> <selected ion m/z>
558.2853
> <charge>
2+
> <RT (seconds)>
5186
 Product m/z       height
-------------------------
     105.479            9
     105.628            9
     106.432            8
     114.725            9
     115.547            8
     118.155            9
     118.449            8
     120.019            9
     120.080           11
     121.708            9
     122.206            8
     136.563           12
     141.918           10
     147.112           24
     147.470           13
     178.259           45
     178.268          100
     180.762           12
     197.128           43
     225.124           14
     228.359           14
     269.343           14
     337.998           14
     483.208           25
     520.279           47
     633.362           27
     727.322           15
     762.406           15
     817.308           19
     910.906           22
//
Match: (-17.03)-QLEEILEMK
Conf.: 99%
Other contenders: -
Calculated mass: 1114.5580 Da; Matched intensity: 34%; Bonds covered: 5 of 8; Protein: ELKS/RAB6-interacting/CAST family member 2 (ERC2, A0A096N117); Neutral mass: 1114.556 Da
Identified fragments:
147.112: y1
197.128: a2
225.124: b2
483.208: b4
520.279: y4
633.362: y5
762.406: y6

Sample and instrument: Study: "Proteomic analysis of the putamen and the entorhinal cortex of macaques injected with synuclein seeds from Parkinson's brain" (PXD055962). Baboons were injected in the striatum with small or large alpha-synuclein proteopathic seeds purified from Parkinson's disease brains to study prion-like spreading in primates. Proteomics of the putamen (local) and entorhinal cortex (distant) was performed to assess temporal and spatial responses to seed injection. Sample details: organism: Papio (baboon). The digesting enzyme was trypsin. Instrument: Orbitrap Fusion Lumos; fragmentation: HCD.